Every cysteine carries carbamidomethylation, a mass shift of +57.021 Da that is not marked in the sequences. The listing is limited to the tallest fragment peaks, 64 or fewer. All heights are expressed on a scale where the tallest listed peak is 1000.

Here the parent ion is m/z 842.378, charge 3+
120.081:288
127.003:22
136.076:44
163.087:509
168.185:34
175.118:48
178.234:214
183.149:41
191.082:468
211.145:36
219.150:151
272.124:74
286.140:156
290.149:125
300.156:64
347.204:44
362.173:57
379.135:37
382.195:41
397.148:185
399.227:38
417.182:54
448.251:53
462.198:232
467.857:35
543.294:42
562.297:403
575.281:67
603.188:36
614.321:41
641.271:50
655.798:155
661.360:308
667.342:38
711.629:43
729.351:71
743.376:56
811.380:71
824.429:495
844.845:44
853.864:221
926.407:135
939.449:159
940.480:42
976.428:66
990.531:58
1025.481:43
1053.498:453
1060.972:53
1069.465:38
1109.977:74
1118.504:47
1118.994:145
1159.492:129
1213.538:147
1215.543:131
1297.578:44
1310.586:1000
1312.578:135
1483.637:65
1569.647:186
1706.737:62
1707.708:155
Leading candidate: [Carbamyl]-FVDGLMIHSGDPCNDYVNTATR (0.90)
Mods: carbamylation on the N-terminus | Molecular formula: C106H161N31O37S2 | Theoretical neutral mass: 2524.1111 Da | Bonds covered: 17 of 21 | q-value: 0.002 | Precursor neutral mass: 2524.112 Da | Residues the ladder does not order: M6-I7, S9-D11, A20-T21
Ion assignments: 120.081 (imm(F)); 136.076 (imm(Y)); 163.087 (a1); 175.118 (y1); 191.082 (b1); 272.124 (int VDG); 286.140 (int DGL); 290.149 (b2); 347.204 (y3); 397.148 (int HSGD); 417.182 (int DGLM); 448.251 (y4); 462.198 (b4); 562.297 (y5); 575.281 (b5); 655.798 (y11^2); 661.360 (y6); 824.429 (y7); 844.845 (y15-H2O^2); 853.864 (y15^2); 939.449 (y8); 1025.481 (b9-H2O); 1053.498 (y9); 1060.972 (y19^2); 1109.977 (y20-NH3^2); 1118.504 (y20^2); 1159.492 (y21-NH3^2); 1213.538 (y10); 1215.543 (b11); 1310.586 (y11); 1312.578 (b12); 1569.647 (y14); 1706.737 (y15)

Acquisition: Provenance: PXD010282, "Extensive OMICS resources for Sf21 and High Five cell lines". The study covers Spodoptera frugiperda and Trichoplusia ni. Conditions of this sample: strain: High Five; material: cells; extract: tryptic peptides, high pH reversed-phase prefractionated; method: MaxQuant Andromeda peak list, HCD FTMS. Peptides were generated by digestion with trypsin. The software merged each recognised isotope cluster into one peak at charge 1.